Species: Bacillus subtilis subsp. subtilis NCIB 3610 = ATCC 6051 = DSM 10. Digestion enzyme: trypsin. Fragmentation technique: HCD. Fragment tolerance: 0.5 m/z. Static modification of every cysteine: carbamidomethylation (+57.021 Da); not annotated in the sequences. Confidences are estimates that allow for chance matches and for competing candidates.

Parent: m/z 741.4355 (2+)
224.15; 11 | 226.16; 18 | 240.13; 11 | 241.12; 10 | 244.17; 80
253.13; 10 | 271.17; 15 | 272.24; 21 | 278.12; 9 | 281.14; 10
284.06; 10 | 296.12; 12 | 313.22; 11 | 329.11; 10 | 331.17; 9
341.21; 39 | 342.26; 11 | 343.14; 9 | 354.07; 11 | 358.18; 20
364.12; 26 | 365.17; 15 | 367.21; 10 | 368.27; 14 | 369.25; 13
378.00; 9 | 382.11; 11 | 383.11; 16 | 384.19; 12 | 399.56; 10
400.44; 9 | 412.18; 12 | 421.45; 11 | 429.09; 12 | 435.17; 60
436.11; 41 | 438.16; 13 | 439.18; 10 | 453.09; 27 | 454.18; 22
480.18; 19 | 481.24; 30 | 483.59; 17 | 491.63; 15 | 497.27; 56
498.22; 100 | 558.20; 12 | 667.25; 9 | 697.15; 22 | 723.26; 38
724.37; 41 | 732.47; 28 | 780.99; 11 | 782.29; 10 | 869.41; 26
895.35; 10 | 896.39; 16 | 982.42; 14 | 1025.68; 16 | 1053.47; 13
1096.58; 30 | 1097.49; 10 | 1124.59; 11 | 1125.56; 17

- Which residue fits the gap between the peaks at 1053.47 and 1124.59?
  Between the peaks lies a gap of 71.12, matching alanine (A), for which the residue mass is 71.04.

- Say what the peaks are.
  - y2 +PK, 244.17
- y3 +N, 358.18
- y4 +A, 429.09
- b8, 869.41
- b8++, 435.17
- b10 +LA, 1053.47
- b11 +A, 1124.59
- y2-H2O, 226.16
- y3-NH3, 341.21
- y4-NH3, 412.18
- b3-NH3, 367.21
- b6 or y7-NH3, 667.25
- b9 or y10-NH3, 982.42
- precursor-H2O++, 732.47

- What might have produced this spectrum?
  1) QRVVIAMALAANPK [0.99]

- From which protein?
  Oligopeptide transport ATP-binding protein OppD (oppD, P24136), residues 165 to 178.

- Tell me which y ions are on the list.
  y2, y3 and y4.